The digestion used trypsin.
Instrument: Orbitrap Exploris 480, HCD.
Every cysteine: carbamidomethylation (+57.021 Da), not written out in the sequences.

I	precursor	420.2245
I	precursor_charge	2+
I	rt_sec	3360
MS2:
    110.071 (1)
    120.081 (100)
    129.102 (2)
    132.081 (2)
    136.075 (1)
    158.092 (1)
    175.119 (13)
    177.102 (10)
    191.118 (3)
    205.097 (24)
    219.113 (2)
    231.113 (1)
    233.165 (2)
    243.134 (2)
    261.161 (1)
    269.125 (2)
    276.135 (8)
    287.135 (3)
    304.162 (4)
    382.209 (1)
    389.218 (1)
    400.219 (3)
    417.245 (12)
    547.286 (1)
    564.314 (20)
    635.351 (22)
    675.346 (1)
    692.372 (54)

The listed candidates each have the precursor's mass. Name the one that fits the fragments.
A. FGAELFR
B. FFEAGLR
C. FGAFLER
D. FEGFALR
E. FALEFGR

Answer: C
b and y ions matched: 6 for A, 2 for B, 8 for C, 2 for D and 3 for E.

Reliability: 99%
Labelled peaks: immonium F at 120.081 | y1-NH3 at 158.092 | y1 at 175.119 | a2 at 177.102 | AF-CO internal at 191.118 | b2 at 205.097 | AF internal at 219.113 | FL-CO internal at 233.165 | LE internal at 243.134 | FL internal at 261.161 | b3 at 276.135 | y2-NH3 at 287.135 | y2 at 304.162 | GAFL internal at 389.218 | y3-NH3 at 400.219 | y3 at 417.245 | y4-NH3 at 547.286 | y4 at 564.314 | y5 at 635.351 | y6-NH3 at 675.346 | y6 at 692.372